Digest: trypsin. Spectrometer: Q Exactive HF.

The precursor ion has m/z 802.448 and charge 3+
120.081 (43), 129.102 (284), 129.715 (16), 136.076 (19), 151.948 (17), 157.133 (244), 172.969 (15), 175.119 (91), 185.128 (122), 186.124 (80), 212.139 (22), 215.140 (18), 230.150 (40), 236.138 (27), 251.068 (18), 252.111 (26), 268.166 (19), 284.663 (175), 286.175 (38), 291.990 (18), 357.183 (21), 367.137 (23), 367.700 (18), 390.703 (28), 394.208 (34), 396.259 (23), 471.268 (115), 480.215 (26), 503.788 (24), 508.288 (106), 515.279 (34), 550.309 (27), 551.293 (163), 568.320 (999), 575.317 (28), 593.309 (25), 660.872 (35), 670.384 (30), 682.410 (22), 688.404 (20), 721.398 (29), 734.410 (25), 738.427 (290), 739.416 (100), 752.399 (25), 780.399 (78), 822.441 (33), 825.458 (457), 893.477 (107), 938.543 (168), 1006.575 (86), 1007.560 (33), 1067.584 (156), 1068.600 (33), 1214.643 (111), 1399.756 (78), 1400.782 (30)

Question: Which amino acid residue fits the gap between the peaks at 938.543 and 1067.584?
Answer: Taking the difference yields 129.041, in agreement with glutamate (E), residue mass 129.043.

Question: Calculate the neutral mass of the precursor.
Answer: Subtract 1.00728 from the m/z and multiply the result by 3: 2404.322 Da.

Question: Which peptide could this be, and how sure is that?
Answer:
* ALTKDNHLLGKFELSGIPPAQR, probability 0.99

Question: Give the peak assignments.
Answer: 120.081 Imm-F, 157.133 a2, 175.119 y1, 185.128 b2, 186.124 GK internal, 212.139 TK-H2O internal, 215.140 LT internal, 230.150 TK internal, 236.138 y4 2+, 252.111 NH internal, 268.166 b3-H2O, 284.663 y5 2+, 286.175 b3, 357.183 y3-NH3, 367.137 DNH internal, 390.703 b7 2+, 394.208 PPAQ internal, 396.259 b4-H2O, 471.268 y4, 503.788 b9 2+, 551.293 y5-NH3, 568.320 y5, 660.872 b12-H2O 2+, 721.398 y7-NH3, 734.410 b13 2+, 738.427 y7, 780.399 b7, 825.458 y8, 893.477 b8, 938.543 y9, 1006.575 b9, 1007.560 b19-H2O 2+, 1067.584 y10, 1214.643 y11, 1399.756 y13

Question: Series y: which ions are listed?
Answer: y1, y4, y5, y7, y8, y9, y10, y11 and y13.

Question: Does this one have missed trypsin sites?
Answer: The sequence shows 2: after K4 and K11.